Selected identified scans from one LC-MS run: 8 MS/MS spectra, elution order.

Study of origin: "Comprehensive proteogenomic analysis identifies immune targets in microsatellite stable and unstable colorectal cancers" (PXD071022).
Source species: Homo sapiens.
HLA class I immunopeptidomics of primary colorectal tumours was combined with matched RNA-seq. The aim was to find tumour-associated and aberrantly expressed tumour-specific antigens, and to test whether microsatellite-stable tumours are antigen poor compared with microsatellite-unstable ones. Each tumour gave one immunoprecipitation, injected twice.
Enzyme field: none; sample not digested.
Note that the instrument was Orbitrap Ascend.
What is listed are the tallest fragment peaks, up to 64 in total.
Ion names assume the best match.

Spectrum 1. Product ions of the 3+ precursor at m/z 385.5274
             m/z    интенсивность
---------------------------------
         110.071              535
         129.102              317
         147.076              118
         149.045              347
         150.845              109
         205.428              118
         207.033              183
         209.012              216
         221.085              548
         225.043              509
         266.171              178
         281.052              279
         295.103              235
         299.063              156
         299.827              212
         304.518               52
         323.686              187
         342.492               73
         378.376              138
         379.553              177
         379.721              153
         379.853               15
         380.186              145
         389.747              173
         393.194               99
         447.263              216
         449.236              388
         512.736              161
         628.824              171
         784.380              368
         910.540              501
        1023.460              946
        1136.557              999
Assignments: 266.171 = y4++, 323.686 = y5++ +D, 449.236 = y7++ +HN, 299.827 = y7+++, 1023.460 = b8, 379.853 = prec-NH3+++, 110.071 = immonium H
Possible sequences: {"QEHNDRRSL": "95%"}
Precursor error: +1.3 ppm | Explained intensity: 27% | Neutral mass: 1153.560 Da

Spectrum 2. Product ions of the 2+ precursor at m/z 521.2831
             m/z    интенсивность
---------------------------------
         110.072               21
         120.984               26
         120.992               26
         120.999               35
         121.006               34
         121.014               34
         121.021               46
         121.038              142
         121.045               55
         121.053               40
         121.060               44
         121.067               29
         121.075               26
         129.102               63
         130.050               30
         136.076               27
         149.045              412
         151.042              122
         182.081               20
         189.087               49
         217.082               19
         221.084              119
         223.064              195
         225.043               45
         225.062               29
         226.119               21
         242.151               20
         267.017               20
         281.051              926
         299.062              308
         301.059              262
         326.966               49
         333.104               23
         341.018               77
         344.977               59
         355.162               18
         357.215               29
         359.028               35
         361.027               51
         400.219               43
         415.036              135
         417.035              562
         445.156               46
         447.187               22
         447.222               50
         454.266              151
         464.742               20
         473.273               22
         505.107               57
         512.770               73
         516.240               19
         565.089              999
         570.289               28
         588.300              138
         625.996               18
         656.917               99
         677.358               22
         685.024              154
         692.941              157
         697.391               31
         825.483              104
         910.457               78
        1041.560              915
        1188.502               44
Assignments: 357.215 = y3 +PQL, 454.266 = y4 +P, 697.391 = y6 +KD, 825.483 = y7 +K, 217.082 = b2 +SE, 473.273 = b4 +KK, 588.300 = b5 +D, 910.457 = b8 +PPQ, 242.151 = y2-H2O, 570.289 = b5-H2O, 447.222 = b8-NH3++, 189.087 = a2, 512.770 = prec-NH3++, 1041.560 = prec
Possible sequences: {"SEKKDPPQL": "90%"}
Precursor error: +1.4 ppm | Explained intensity: 23% | Neutral mass: 1040.552 Da

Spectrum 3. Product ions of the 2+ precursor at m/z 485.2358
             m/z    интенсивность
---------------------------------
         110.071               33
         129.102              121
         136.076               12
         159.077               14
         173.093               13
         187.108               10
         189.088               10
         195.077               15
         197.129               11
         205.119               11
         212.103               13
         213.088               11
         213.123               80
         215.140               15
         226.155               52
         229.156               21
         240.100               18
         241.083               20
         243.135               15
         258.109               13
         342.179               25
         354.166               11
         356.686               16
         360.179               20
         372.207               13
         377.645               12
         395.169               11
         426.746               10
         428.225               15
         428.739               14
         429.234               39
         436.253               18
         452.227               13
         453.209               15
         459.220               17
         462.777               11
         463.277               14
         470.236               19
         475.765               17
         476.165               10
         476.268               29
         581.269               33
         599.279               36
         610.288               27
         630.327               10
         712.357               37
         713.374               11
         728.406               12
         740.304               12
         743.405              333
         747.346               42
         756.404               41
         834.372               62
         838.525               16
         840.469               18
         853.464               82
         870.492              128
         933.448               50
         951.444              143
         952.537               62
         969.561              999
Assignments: 205.119 = y2 +SV, 342.179 = y3 +H, 470.236 = y4 +Q, 599.279 = y5 +E, 712.357 = y6 +L, 356.686 = y6++, 258.109 = b2 +QE, 187.108 = y2-H2O, 452.227 = y4-H2O, 453.209 = y4-NH3, 581.269 = y5-H2O, 240.100 = b2-H2O, 241.083 = b2-NH3, 354.166 = b3-NH3, 610.288 = b5-H2O, 747.346 = b6-H2O, 834.372 = b7-H2O, 110.071 = immonium H
Possible sequences: {"QELEQHSV": "90%"}
Precursor error: +0.7 ppm | Explained intensity: 15% | Neutral mass: 968.457 Da

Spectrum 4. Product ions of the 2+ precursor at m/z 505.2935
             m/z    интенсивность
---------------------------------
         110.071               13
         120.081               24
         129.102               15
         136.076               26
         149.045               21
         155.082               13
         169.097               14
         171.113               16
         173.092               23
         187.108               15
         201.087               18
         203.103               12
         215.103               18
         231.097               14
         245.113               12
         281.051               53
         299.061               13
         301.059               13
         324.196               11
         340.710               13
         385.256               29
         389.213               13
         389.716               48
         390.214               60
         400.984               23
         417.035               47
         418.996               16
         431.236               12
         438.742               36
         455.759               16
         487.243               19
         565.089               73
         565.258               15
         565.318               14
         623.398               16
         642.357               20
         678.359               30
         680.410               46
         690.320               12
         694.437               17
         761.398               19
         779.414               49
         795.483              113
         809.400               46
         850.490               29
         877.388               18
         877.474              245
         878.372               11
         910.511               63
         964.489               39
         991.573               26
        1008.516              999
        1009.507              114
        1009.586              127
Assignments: 623.398 = y5, 694.437 = y6 +A, 795.483 = y7 +T, 910.511 = y8 +D, 455.759 = y8++, 215.103 = b2 +VD, 642.357 = b6, 779.414 = b7 +H, 390.214 = b7++, 761.398 = b7-H2O, 431.236 = b8-NH3++, 187.108 = a2, 1009.586 = prec, 110.071 = immonium H
Possible sequences: {"VDTAVRHVL": "99%"}
Precursor error: +0.8 ppm | Explained intensity: 20% | Neutral mass: 1008.572 Da

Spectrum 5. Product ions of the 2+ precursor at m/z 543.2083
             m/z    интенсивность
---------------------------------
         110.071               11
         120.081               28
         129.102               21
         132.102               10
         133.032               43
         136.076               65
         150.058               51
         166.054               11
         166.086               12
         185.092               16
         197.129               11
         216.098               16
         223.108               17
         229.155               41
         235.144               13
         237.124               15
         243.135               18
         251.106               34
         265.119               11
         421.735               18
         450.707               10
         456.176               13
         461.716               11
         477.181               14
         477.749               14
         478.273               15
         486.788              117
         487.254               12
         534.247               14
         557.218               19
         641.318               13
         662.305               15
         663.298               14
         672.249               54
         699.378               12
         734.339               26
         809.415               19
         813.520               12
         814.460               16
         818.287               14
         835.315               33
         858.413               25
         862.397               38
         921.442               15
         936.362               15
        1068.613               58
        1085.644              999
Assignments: 150.058 = y1 +M, 251.106 = y2 +T, 456.176 = b4, 557.218 = b5 +T, 672.249 = b6 +D, 835.315 = b7 +Y, 936.362 = b8 +T, 818.287 = b7-NH3, 185.092 = a2, 136.076 = immonium Y
Possible sequences: {"DPENTDYTM": "99%"}
Precursor error: +0.1 ppm | Explained intensity: 15% | Neutral mass: 1084.402 Da

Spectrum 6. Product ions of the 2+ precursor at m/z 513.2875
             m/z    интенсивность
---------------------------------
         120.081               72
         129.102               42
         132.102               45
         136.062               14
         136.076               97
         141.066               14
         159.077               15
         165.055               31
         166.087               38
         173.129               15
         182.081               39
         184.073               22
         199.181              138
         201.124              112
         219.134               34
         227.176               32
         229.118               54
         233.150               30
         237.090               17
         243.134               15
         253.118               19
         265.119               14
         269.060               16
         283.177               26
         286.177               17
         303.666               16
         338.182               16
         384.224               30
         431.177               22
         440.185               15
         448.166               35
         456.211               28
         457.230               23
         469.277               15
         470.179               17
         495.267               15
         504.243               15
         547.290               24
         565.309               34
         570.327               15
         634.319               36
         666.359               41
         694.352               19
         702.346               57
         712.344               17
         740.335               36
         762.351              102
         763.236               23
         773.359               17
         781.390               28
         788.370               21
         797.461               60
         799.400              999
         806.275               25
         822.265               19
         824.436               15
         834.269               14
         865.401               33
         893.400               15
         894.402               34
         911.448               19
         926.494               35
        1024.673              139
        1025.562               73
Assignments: 132.102 = y1 +L, 233.150 = y2 +T, 469.277 = y4 +HV, 570.327 = y5 +T, 926.494 = y8 +ENL, 229.118 = b2 +VE, 694.352 = b6, 201.124 = a2, 666.359 = a6, 1025.562 = prec
Possible sequences: {"VENLTHVTL": "90%"}
Precursor error: +5.0 ppm | Explained intensity: 14% | Neutral mass: 1024.560 Da

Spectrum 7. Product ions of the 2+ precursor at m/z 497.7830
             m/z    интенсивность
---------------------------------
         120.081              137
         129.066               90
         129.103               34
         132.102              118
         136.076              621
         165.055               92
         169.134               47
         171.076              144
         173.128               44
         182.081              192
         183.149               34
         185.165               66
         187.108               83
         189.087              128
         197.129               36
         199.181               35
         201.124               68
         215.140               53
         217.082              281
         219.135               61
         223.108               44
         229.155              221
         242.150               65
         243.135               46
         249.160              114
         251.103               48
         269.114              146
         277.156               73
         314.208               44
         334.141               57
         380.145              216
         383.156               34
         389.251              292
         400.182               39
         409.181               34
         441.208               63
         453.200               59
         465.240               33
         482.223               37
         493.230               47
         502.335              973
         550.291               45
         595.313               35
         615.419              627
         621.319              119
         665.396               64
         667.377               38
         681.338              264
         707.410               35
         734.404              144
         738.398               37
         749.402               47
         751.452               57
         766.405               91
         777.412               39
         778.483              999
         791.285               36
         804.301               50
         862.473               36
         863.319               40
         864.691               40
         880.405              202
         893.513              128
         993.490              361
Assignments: 132.102 = y1 +L, 389.251 = y3 +TR, 502.335 = y4 +L, 615.419 = y5 +L, 778.483 = y6 +Y, 893.513 = y7 +D, 217.082 = b2 +TD, 380.145 = b3 +Y, 493.230 = b4 +L, 189.087 = a2, 197.129 = internal LT-H2O, 215.140 = internal LT, 249.160 = internal YL-CO, 277.156 = internal YL, 136.076 = immonium Y
Possible sequences: {"TDYLLTRL": "99%"}
Precursor error: +2.0 ppm | Explained intensity: 55% | Neutral mass: 993.551 Da

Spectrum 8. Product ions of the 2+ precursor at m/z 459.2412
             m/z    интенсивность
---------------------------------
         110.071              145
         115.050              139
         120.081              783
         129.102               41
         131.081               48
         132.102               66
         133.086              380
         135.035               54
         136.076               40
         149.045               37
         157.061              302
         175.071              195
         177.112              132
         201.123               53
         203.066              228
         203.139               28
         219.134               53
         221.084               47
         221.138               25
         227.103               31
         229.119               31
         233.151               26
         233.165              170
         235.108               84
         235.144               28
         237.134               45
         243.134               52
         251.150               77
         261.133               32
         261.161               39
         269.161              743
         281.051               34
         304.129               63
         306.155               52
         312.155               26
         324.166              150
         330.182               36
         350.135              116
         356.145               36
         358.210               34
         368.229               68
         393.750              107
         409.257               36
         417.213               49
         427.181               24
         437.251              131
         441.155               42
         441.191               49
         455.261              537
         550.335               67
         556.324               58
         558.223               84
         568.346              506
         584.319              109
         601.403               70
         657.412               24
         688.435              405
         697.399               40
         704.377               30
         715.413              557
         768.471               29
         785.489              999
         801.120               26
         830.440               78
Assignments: 132.102 = y1 +L, 269.161 = y2 +H, 368.229 = y3 +V, 455.261 = y4 +S, 568.346 = y5 +L, 715.413 = y6 +F, 358.210 = y6++, 830.440 = y7 +D, 203.066 = b2 +SD, 350.135 = b3 +F, 251.150 = y2-H2O, 437.251 = y4-H2O, 550.335 = y5-H2O, 697.399 = y6-H2O, 175.071 = a2, 201.123 = internal LS, 233.165 = internal FL-CO, 237.134 = internal VH, 261.161 = internal FL, 306.155 = internal SVH-H2O, 324.166 = internal SVH, 110.071 = immonium H, 120.081 = immonium F
Possible sequences: {"SDFLSVHL": "99%"}
Precursor error: +2.6 ppm | Explained intensity: 55% | Neutral mass: 916.468 Da